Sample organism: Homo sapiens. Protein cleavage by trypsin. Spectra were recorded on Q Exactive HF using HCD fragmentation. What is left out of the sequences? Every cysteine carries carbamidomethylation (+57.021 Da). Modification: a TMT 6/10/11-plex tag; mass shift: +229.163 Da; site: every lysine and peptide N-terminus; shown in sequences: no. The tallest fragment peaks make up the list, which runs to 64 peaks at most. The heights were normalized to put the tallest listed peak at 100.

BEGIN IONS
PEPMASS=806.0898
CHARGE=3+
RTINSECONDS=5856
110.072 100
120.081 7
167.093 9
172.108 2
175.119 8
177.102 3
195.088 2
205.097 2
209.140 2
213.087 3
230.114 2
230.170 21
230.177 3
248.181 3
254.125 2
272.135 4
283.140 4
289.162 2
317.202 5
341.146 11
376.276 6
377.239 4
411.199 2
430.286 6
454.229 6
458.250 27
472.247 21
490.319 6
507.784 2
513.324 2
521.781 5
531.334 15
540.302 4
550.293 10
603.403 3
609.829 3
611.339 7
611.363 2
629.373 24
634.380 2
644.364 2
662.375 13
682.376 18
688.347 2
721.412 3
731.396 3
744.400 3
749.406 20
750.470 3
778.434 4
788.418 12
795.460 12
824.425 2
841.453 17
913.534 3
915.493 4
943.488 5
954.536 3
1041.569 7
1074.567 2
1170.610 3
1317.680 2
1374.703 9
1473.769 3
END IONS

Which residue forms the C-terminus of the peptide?
R, arginine.

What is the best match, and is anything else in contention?
SLTMSGHVGFESLPDQLVNR (high)

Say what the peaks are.
* 110.07 = Imm-H
* 120.08 = Imm-F
* 167.09 = int. GH-CO
* 175.12 = y1
* 177.10 = int. GF-CO
* 195.09 = int. GH
* 205.10 = int. GF
* 213.09 = int. PD
* 230.17 = intact tag
* 272.14 = y2-NH3
* 289.16 = y2
* 317.20 = b1
* 341.15 = int. PDQ
* 430.29 = b2
* 454.23 = int. LPDQ
* 472.25 = b7++
* 513.32 = b3-H2O
* 521.78 = b8++
* 531.33 = b3
* 550.29 = b9++
* 629.37 = y5
* 634.38 = a4
* 644.36 = b4-H2O
* 662.38 = b4
* 688.35 = b11++
* 721.41 = a5
* 731.40 = b5-H2O
* 744.40 = y6
* 749.41 = b5
* 824.43 = y7-NH3
* 841.45 = y7
* 915.49 = a7
* 943.49 = b7
* 954.54 = y8
* 1041.57 = y9
* 1170.61 = y10
* 1317.68 = y11
* 1374.70 = y12
* 1473.77 = y13

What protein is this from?
Septin-10 (SEPTIN10, Q9P0V9), residues 40 to 59.

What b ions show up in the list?
b1, b2, b3, b4, b5, b7, b8, b9 and b11.